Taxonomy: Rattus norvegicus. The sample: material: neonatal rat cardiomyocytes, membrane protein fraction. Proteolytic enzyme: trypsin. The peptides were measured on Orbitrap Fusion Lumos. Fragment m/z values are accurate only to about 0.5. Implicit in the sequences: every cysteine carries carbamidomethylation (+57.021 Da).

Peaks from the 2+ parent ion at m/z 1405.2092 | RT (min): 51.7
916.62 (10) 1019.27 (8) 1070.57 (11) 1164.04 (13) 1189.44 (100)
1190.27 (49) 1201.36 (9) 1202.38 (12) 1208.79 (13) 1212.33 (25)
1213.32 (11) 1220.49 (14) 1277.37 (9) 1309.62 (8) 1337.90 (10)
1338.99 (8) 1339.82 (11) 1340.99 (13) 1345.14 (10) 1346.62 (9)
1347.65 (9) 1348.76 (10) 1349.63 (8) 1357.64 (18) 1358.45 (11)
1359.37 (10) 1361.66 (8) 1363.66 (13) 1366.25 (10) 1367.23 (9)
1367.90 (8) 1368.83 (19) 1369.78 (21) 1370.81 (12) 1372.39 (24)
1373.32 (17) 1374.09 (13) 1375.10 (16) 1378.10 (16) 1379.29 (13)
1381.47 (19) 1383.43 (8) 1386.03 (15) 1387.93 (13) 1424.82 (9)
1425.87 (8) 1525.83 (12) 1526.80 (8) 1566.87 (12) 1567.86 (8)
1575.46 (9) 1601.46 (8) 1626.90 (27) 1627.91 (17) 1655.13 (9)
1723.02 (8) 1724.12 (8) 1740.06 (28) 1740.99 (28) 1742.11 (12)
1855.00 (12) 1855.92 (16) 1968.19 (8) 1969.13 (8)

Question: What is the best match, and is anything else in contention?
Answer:
1) IQEITEQLDITTSEYEKEKLNER (99%)

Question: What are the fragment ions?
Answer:
y14 1740.06
y14 isotope 1740.99
y13 1626.90
b12-NH3 1368.83
y13 isotope 1627.91
y15 isotope 1855.92
b12 1386.03
y20++ 1220.49
y9 1208.79
y12 1525.83
y15 1855.00
b9 1070.57
y22++ 1348.76
y10 1337.90
y7 916.62
y11 1424.82
y11 isotope 1425.87
y14-NH3 1723.02
y14-NH3 isotope 1724.12
y10 isotope 1338.99
b12-H2O 1367.90
y16 1968.19
y16 isotope 1969.13
y12 isotope 1526.80

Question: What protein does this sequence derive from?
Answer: 60 kDa heat shock protein, mitochondrial (Hspd1, P63039), residues 371 to 393 (not unique: other genes encoding it, 1).

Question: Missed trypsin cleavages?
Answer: The sequence shows 2: after K17 and K19.

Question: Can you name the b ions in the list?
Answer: b9 and b12.